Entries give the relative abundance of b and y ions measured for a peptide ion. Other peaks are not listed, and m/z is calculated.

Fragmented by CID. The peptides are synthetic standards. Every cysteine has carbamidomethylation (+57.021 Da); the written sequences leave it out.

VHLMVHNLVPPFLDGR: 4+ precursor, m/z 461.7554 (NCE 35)
174.087 1 y3++
175.119 2 y1
230.629 17 y4++
232.140 56 y2
237.135 1 b2
241.133 1 b4++
304.164 1 y5++
315.509 1 b8+++
347.167 58 y3
348.532 10 b9+++
350.219 1 b3
352.690 3 y6++
359.197 1 b6++
380.883 79 b10+++
401.216 39 y7++
413.234 48 b11+++
416.218 3 b7++
422.231 1 y11+++
455.254 3 y12+++
460.251 1 y4
472.760 10 b8++
481.259 1 b4
499.951 22 b13+++
507.293 1 y9++
522.295 98 b9++
538.294 1 b14+++
557.301 3 b15+++
564.314 1 y10++
570.821 51 b10++
582.315 1 y15+++
607.320 18 y5
619.347 21 b11++
692.882 100 b12++
704.373 7 y6
717.386 1 b6
801.425 1 y7
804.440 1 y14++
944.513 1 b8
1043.582 11 b9
1140.635 1 b10

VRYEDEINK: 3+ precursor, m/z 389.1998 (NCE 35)
131.081 1 y2++
147.113 5 y1
187.624 4 y3++
210.124 1 b3++
252.145 4 y4++
256.177 27 b2
261.156 51 y2
274.645 35 b4++
309.658 17 y5++
332.158 59 b5++
374.180 100 y6++
374.240 100 y3
396.680 13 b6++
419.240 8 b3
453.222 5 b7++
455.711 22 y7++
503.282 35 y4
533.762 18 y8++
548.283 26 b4
618.309 28 y5
663.310 17 b5
747.352 1 y6
792.352 13 b6
905.436 1 b7
910.415 1 y7

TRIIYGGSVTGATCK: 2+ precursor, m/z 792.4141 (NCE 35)
258.156 12 b2
307.143 37 y2
371.240 10 b3
381.219 1 b7++
408.191 39 y3
412.203 1 y8++
424.735 2 b8++
469.224 1 y10++
474.269 2 b9++
479.228 11 y4
484.324 31 b4
524.793 3 b10++
536.250 48 y5
550.756 1 y11++
553.304 7 b11++
588.822 6 b12++
607.298 1 y12++
637.297 71 y6
639.346 10 b13++
647.388 47 b5
704.409 17 b6
719.361 16 b14++
736.366 21 y7
741.890 5 y14++
761.430 45 b7
823.398 11 y8
848.462 24 b8
880.419 15 y9
937.441 56 y10
947.531 86 b9
1048.579 62 b10
1100.504 57 y11
1105.600 32 b11
1176.637 100 b12
1213.588 17 y12
1277.685 71 b13
1326.672 25 y13
1437.715 27 b14

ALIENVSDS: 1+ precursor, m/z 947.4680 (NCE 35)
298.213 1 b3
308.109 1 y3
407.177 1 y4
427.255 2 b4
521.220 12 y5
541.298 11 b5
640.366 100 b6
650.263 15 y6
727.398 27 b7
763.347 11 y7
842.425 86 b8
876.431 1 y8